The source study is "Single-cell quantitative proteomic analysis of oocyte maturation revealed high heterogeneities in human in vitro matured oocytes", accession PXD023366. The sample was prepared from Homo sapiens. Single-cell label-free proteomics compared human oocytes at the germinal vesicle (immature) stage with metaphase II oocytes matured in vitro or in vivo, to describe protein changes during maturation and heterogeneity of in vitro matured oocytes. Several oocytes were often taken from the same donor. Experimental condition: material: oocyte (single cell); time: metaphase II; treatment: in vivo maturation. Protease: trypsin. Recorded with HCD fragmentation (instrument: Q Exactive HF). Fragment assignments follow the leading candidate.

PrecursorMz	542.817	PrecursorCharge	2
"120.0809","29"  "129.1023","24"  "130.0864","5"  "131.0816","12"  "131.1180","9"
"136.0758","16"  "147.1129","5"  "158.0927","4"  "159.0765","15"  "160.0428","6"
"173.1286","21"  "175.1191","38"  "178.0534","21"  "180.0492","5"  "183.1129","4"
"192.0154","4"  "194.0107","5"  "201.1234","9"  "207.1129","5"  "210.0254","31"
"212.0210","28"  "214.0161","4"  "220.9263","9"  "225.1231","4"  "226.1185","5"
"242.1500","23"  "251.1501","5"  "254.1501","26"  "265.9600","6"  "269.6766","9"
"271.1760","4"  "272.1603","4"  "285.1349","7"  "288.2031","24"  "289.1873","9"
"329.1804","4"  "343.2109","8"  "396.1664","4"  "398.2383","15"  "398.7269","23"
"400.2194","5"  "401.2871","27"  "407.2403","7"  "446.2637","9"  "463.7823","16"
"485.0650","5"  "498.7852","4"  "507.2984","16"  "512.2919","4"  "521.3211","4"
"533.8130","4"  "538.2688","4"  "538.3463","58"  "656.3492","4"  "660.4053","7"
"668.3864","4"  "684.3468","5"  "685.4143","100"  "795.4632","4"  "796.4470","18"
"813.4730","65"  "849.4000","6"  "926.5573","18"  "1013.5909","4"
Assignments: 120.0809 immonium F, 131.0816 a2, 158.0927 y1-NH3, 159.0765 b2, 173.1286 int(SL-CO), 175.1191 y1, 183.1129 int(SL-H2O), 201.1234 int(SL), 242.1500 int(LQ), 251.1501 int(HI), 254.1501 b3-H2O, 269.6766 y4++, 271.1760 y2-NH3, 272.1603 b3, 285.1349 int(FH), 288.2031 y2, 329.1804 int(SLQ), 343.2109 y5++, 398.7269 y6-NH3++, 400.2194 b4, 401.2871 y3, 407.2403 y6++, 463.7823 y7++, 498.7852 y8-NH3++, 507.2984 y8++, 521.3211 y4-NH3, 533.8130 precursor-H2O++, 538.3463 y4, 656.3492 a6, 668.3864 y5-NH3, 684.3468 b6, 685.4143 y5, 796.4470 y6-NH3, 813.4730 y6, 926.5573 y7, 1013.5909 y8
Suggested sequence: ASLQFHILR, 99%
Molecular formula: C50H81N15O12
Calculated mass: 1083.6189 Da
Explained intensity: 71%
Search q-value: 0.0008
From protein: NACHT, LRR and PYD domains-containing protein 13 (NLRP13, Q86W25)
Location: 629-637
Neutral mass: 1083.619 Da
Stretches of unproven order: none